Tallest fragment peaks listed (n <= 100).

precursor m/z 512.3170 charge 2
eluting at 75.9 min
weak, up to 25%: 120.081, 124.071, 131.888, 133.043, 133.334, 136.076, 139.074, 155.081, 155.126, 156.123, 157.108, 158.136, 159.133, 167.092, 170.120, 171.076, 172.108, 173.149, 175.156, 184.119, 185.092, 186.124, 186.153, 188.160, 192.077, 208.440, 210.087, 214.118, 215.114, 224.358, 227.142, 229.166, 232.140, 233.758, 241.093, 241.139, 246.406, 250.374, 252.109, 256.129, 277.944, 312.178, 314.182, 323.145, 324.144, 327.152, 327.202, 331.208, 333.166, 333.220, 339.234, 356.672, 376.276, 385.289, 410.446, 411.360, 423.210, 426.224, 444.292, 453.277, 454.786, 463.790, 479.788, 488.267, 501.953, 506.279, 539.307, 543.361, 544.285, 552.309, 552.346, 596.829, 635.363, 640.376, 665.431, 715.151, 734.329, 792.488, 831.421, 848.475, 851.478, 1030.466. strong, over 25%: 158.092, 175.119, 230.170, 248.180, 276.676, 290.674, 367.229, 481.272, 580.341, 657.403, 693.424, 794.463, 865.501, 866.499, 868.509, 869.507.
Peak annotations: 175.119 [y1], 232.140 [y2], 331.208 [y3], 444.292 [y4], 543.361 [y5], 657.403 [y6], 367.229 [b1], 481.272 [b2], 580.341 [b3], 693.424 [b4], 792.488 [b5], 157.108 [y1-H2O], 158.092 [y1-NH3], 215.114 [y2-NH3], 314.182 [y3-NH3], 640.376 [y6-NH3], 339.234 [a1], 453.277 [a2], 552.346 [a3], 665.431 [a4], 327.202 [int NVI], 230.170 [cleaved tag]
Proposed sequence: [+229.1629]-HNVIVGR, confident
Elemental formula: C42[13C]4H79N14[15N]O11; Monoisotopic mass: 1022.6188 Da; Precursor mass error: +0.6 ppm; Intensity explained: 47%; Backbone bonds with an ion: 6 of 6; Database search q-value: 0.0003; Source protein: Structural maintenance of chromosomes protein 3 (SMC3, Q9UQE7); Species: Homo sapiens; Order not shown by the fragments: none

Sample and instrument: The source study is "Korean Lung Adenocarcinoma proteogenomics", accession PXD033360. The sample comes from Homo sapiens. Recorded for this sample: material: lung tissue; clinical group: never-smoker lung adenocarcinoma without EGFR or ALK alteration; extract: tryptic peptides, high-pH reversed-phase fraction, global proteome; fraction: 20. The proteins had been digested by trypsin. Acquired on Q Exactive with HCD.